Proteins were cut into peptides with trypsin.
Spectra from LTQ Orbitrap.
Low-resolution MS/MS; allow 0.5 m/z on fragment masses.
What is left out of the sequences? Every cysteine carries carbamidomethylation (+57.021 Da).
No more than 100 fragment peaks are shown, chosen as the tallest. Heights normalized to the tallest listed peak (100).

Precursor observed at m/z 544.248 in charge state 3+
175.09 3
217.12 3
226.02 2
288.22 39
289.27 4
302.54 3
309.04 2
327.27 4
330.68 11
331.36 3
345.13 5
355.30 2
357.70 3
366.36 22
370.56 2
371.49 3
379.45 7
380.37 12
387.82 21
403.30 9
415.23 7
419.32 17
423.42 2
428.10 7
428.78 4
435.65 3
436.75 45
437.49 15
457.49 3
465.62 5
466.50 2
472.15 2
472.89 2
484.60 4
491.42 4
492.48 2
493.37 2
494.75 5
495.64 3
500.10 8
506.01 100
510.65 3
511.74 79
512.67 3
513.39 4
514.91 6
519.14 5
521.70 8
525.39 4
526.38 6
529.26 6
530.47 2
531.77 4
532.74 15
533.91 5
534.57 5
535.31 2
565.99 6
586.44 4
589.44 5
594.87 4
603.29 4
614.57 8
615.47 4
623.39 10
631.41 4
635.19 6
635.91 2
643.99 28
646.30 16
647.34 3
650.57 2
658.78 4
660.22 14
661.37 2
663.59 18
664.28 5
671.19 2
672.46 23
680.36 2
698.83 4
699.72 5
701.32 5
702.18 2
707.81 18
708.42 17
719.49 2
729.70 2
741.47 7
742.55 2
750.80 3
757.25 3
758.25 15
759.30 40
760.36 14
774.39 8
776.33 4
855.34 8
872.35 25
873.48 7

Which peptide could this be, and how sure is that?
1) TDKPFGINGS(+79.97)MDLR (prob. 99%)

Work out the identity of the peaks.
175.09 is y1, 217.12 is b2, 288.22 is y2, 330.68 is y6-H3PO4²⁺, 345.13 is b3, 380.37 is b7²⁺, 387.82 is y7-H3PO4²⁺, 403.30 is y3, 436.75 is y7²⁺, 437.49 is b8²⁺, 500.10 is b10-H3PO4²⁺, 511.74 is precursor-H3PO4³⁺, 603.29 is y5-H3PO4, 623.39 is b12-H3PO4²⁺, 643.99 is y11²⁺, 646.30 is b6, 647.34 is b6 13C, 660.22 is y6-H3PO4, 661.37 is y6-H3PO4 13C, 672.46 is b12²⁺, 701.32 is y5, 702.18 is y5 13C, 707.81 is y12²⁺, 758.25 is y6, 759.30 is b7, 760.36 is b7 13C, 774.39 is y7-H3PO4, 872.35 is y7

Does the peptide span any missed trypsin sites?
Missed sites: 0.

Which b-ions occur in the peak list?
b2, b3, b6, b7, b8 and b12.